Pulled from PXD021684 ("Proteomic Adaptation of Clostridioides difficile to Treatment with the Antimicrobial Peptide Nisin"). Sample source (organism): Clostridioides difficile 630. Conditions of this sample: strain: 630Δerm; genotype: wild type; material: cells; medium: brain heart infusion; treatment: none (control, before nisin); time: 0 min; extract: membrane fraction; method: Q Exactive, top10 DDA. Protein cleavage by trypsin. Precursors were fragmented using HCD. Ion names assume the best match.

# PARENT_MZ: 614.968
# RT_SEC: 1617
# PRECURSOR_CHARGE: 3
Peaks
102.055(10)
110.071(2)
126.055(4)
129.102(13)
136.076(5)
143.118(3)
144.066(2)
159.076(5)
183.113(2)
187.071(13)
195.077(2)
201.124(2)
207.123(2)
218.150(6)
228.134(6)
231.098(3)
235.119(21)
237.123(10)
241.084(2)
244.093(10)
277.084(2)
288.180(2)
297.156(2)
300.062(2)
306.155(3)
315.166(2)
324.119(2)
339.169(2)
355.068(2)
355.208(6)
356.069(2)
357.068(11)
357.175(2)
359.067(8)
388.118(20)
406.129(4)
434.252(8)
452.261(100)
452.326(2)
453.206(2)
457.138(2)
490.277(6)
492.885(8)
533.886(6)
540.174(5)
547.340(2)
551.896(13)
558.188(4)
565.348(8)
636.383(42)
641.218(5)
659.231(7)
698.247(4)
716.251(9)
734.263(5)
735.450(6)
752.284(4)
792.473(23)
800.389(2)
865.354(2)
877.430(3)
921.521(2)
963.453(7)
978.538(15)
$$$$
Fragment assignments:
y(4) 452.26
y(6) 636.38
y(8) 792.47
internal PH 235.12
b(3)-H2O 388.12
y(10) 978.54
internal GE 187.07
y(1)-H2O 129.10
internal GEG 244.09
a(1) 102.06
y(5) 565.35
y(4)-H2O 434.25
y(7) 735.45
y(2) 218.15
y(3) 355.21
internal GIG 228.13
internal TG 159.08
b(7)-H2O 734.26
b(3) 406.13
b(7) 752.28
internal PHA 306.16
a(2) 231.10
y(9) 921.52
b(2)-H2O 241.08
internal EM(ox) 277.08
internal PH-CO 207.12
internal GIGE 357.18
b(8) 865.35
y(2)-NH3 201.12
immonium H 110.07
Interpretation: EEM(ox)STTGIGEGVAIPHAK
Reliability: 0.99
Modified residues: oxidation on M3; Calculated monoisotopic mass: 1841.8829 Da; Share of listed intensity explained: 70%; Bond coverage: 11 of 17; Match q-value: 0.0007; Source protein: PTS system, fructose-specific IIABC component (fruABC, Q185E0); Position in protein: 52-69; Protein's organism: Clostridioides difficile; Neutral mass: 1841.882 Da